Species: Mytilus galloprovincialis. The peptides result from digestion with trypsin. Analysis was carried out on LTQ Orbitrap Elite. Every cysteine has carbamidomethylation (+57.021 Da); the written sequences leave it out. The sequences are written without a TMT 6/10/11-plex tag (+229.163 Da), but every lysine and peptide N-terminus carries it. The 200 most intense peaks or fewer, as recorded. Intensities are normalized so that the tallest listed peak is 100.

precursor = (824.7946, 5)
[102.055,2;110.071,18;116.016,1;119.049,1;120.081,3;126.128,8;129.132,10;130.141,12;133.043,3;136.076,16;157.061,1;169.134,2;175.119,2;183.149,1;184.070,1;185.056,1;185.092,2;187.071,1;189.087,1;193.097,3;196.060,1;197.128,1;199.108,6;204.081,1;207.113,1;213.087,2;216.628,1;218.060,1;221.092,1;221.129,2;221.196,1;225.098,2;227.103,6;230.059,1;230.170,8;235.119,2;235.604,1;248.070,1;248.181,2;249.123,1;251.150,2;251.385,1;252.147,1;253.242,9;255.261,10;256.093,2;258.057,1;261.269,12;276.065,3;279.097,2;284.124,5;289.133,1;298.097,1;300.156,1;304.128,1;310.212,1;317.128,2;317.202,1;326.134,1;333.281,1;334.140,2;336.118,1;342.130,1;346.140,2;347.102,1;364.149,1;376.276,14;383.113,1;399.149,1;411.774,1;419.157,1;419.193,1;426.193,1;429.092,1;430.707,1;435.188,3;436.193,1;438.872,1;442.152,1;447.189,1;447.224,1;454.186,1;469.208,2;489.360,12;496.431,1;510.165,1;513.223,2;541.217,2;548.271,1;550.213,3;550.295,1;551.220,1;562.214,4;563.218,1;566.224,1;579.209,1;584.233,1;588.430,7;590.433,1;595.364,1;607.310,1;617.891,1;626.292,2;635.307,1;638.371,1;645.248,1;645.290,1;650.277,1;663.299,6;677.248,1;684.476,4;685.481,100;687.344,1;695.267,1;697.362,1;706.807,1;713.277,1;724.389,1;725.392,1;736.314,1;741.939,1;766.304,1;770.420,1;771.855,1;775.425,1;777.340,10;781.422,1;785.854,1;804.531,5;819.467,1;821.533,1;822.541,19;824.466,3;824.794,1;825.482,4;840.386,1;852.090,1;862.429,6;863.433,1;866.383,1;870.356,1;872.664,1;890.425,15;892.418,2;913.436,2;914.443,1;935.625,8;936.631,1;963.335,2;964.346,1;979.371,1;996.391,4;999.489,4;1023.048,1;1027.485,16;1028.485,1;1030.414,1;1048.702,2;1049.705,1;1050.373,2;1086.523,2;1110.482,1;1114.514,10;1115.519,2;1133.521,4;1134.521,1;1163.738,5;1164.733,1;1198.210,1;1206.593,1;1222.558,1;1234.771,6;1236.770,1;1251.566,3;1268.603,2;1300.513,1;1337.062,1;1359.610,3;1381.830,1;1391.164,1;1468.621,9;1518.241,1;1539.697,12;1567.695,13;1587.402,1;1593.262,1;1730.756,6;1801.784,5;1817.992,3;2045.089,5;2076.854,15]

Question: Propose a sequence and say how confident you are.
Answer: SGCENLHSHCGVYACDPEGYDTFADLLHPVIK 0.99

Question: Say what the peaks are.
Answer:
mz,ion
102.055,imm(E)
110.071,imm(H)
120.081,imm(F)
126.128,tag reporter
129.132,tag reporter
130.141,tag reporter
133.043,imm(C(cam))
136.076,imm(Y)
169.134,int(PV-CO)
185.092,int(DP-CO)
187.071,int(EG)
193.097,int(GY-CO)
197.128,int(PV)
199.108,int(PE-CO)
213.087,int(DP)
218.060,int(GC)
221.092,int(GY)
221.129,int(TF-CO)
225.098,int(HS)
227.103,int(PE)
230.170,intact tag
235.119,int(HP)
248.070,int(CD-CO)
249.123,int(TF)
251.150,int(LH)
276.065,int(CD)
279.097,int(YD)
284.124,int(PEG)
298.097,int(HC)
300.156,int(ADL)
310.212,int(PVI)
317.128,int(CGV)
317.202,b1
334.140,int(FAD)
336.118,int(GYD)
342.130,int(DPE)
346.140,int(DTF-H2O)
347.102,int(GCE)
364.149,int(DTF)
376.276,y1
399.149,int(DPEG)
411.774,y5^2
435.188,int(DTFA)
436.193,int(DTFA) M+1
442.152,int(SHCG)
447.189,int(PEGY)
447.224,int(FADL)
454.186,int(HCGV)
489.360,y2
510.165,int(YACD)
562.214,int(PEGYD)
563.218,int(PEGYD) M+1
588.430,y3
617.891,y9^2
626.292,b9^2
635.307,a4
645.290,b4-H2O
663.299,b4
685.481,y4
777.340,b5
822.541,y5
824.794,p^5
862.429,a6
863.433,a6 M+1
890.425,b6
935.625,y6
936.631,y6 M+1
999.489,a7
1027.485,b7
1028.485,b7 M+1
1030.414,b16-NH3^2
1048.702,y7
1049.705,y7 M+1
1086.523,a8
1114.514,b8
1115.519,b8 M+1
1163.738,y8
1164.733,y8 M+1
1234.771,y9
1251.566,b9
1381.830,y10
1468.621,b11
1539.697,a12
1567.695,b12
1730.756,b13
1801.784,b14
1817.992,y14
2076.854,b16

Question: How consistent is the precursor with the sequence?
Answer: We calculate m/z 824.7939, so the error is +0.9 ppm.

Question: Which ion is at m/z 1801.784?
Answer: The signal at m/z 1801.784 is annotated b14: the first 14 residues (SGCENLHSHCGVYA), charge 1+.

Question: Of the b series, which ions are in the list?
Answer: b1, b4, b5, b6, b7, b8, b9, b11, b12, b13, b14 and b16.